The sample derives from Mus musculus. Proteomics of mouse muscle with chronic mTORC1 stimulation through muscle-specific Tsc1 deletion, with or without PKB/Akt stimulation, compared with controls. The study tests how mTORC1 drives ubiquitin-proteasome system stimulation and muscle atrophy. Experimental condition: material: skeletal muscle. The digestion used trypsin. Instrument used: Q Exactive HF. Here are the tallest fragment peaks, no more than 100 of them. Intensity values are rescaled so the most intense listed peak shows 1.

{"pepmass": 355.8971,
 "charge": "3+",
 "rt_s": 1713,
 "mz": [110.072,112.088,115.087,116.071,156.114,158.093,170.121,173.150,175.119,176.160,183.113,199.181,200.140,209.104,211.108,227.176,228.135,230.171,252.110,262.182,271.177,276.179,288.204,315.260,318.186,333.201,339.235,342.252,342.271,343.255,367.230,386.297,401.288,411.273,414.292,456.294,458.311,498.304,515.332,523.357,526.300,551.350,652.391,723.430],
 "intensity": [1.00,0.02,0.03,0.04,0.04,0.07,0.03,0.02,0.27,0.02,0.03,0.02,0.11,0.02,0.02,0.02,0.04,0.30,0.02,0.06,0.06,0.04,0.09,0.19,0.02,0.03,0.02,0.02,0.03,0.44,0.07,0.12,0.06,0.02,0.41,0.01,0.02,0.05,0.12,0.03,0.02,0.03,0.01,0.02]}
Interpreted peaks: 110.072 immonium H, 112.088 immonium R-NH3, 158.093 y(1)-NH3, 175.119 y(1), 199.181 LL-CO internal, 200.140 NL-CO internal, 227.176 LL internal, 228.135 NL internal, 230.171 intact tag, 252.110 HN internal, 271.177 y(2)-NH3, 276.179 b(3) 2+, 288.204 y(2), 318.186 y(5)-NH3 2+, 333.201 b(4) 2+, 386.297 a(2), 401.288 y(3), 414.292 b(2), 498.304 y(4)-NH3, 515.332 y(4), 523.357 a(3), 551.350 b(3), 652.391 y(5)
Putative peptide: (tmt)-ALHNLLR - 0.80 or (tmt)-LAHNLLR - 0.15
These differ by one swap of neighbours.
Neutral mass: 1064.669 Da